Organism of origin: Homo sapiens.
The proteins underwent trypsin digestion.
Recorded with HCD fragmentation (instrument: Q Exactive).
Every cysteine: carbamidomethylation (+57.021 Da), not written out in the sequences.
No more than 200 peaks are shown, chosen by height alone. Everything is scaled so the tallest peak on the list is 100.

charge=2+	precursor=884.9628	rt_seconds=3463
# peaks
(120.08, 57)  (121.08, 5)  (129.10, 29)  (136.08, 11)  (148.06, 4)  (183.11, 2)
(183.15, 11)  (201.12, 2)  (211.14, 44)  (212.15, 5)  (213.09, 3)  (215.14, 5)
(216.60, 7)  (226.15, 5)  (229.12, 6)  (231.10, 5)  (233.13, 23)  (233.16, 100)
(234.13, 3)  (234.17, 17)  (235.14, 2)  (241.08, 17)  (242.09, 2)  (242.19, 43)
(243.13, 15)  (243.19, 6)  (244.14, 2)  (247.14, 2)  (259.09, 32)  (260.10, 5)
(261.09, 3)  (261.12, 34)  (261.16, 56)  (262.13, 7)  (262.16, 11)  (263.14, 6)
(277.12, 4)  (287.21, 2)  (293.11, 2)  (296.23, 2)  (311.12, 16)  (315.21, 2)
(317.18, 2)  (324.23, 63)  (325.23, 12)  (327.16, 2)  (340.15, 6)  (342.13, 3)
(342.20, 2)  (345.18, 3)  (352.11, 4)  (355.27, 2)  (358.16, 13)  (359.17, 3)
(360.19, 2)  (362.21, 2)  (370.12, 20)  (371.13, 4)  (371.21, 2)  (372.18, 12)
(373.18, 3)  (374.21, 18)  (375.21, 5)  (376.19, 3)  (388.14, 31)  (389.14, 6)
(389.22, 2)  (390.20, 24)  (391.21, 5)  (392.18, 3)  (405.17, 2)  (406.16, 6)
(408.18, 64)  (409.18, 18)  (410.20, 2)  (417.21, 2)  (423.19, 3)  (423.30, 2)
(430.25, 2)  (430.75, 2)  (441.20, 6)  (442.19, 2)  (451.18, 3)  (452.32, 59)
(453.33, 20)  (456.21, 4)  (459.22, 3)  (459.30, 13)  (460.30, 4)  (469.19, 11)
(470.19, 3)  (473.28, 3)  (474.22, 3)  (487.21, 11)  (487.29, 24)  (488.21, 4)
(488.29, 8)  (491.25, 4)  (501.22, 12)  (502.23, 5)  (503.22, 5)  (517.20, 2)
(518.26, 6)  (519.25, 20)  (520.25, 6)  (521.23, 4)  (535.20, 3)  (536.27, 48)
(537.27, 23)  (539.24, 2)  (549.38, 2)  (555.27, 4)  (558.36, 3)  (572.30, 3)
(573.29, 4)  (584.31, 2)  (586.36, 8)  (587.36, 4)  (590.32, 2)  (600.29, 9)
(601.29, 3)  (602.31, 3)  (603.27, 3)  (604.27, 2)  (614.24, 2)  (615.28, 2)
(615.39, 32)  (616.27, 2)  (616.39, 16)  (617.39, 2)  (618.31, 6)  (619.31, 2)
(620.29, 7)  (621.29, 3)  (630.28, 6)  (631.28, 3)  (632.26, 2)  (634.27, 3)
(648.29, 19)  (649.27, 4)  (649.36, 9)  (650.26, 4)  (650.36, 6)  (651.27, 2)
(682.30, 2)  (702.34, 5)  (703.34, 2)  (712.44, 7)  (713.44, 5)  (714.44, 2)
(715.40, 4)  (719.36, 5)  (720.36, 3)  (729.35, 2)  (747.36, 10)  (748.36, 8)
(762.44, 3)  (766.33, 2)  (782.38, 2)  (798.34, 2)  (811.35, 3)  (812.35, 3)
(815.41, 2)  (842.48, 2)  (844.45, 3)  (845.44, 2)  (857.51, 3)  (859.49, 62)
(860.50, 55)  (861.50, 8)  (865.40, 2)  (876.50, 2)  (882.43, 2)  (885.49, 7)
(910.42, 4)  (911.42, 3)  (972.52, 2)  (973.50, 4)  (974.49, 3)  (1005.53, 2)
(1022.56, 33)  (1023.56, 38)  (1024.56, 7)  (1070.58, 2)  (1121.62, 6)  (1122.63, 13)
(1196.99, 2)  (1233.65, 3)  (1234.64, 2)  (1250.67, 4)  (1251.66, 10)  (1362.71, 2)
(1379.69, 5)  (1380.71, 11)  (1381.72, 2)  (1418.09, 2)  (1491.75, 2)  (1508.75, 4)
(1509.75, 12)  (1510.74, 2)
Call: FLEEEVYPLLKPYE (very high)
Share of listed intensity explained: 77%; Bond coverage: 12 of 13; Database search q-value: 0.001; From protein: Adenylosuccinate lyase (ADSL, P30566); Protein positions: 460-473; Observed mass: 1767.911 Da; Specificity: one end was not made by the enzyme; Residues whose order the peaks leave open: F1-L2
Assignments:
120.08 immonium F
121.08 immonium F 13C
136.08 immonium Y
148.06 y1
183.15 internal PL-CO
201.12 internal EV-CO
211.14 internal PL
212.15 internal PL 13C
215.14 internal LE-CO
226.15 internal KP
229.12 internal EV
231.10 internal EE-CO
233.13 internal YP-CO
233.16 a2
234.13 internal YP-CO 13C
234.17 a2 13C
241.08 internal EE-H2O
242.09 internal EE-H2O 13C
242.19 internal LK
243.13 internal LE
243.19 internal LK 13C
244.14 internal LE 13C
259.09 internal EE
260.10 internal EE 13C
261.12 internal YP
261.16 b2
262.13 internal YP 13C
262.16 b2 13C
263.14 internal VY
293.11 y2-H2O
311.12 y2
324.23 internal PLL
325.23 internal PLL 13C
340.15 internal EEV-H2O
355.27 internal LLK
358.16 internal EEV
359.17 internal EEV 13C
360.19 internal VYP
362.21 a3
370.12 internal EEE-H2O
371.13 internal EEE-H2O 13C
372.18 internal LEE
373.18 internal LEE 13C
374.21 internal YPL
375.21 internal YPL 13C
388.14 internal EEE
389.14 internal EEE 13C
389.22 internal KPY
390.20 b3
391.21 b3 13C
392.18 internal EVY
408.18 y3
409.18 y3 13C
430.25 y7++
430.75 y7++ 13C
452.32 internal PLLK
453.33 internal PLLK 13C
487.21 internal EEEV
487.29 internal YPLL
488.21 internal EEEV 13C
488.29 internal YPLL 13C
491.25 a4
501.22 internal LEEE
502.23 internal LEEE 13C
518.26 y4-H2O
519.25 b4
520.25 b4 13C
536.27 y4
537.27 y4 13C
549.38 internal PLLKP
620.29 a5
630.28 b5-H2O
631.28 b5-H2O 13C
648.29 b5
649.36 y5
650.36 y5 13C
712.44 internal PLLKPY
713.44 internal PLLKPY 13C
714.44 internal PLLKPY 13C2
719.36 a6
720.36 a6 13C
729.35 b6-H2O
747.36 b6
748.36 b6 13C
762.44 y6
859.49 y7
860.50 y7 13C
861.50 y7 13C2
882.43 a7
910.42 b7
911.42 b7 13C
1005.53 y8-NH3
1022.56 y8
1023.56 y8 13C
1024.56 y8 13C2
1121.62 y9
1250.67 y10
1508.75 y12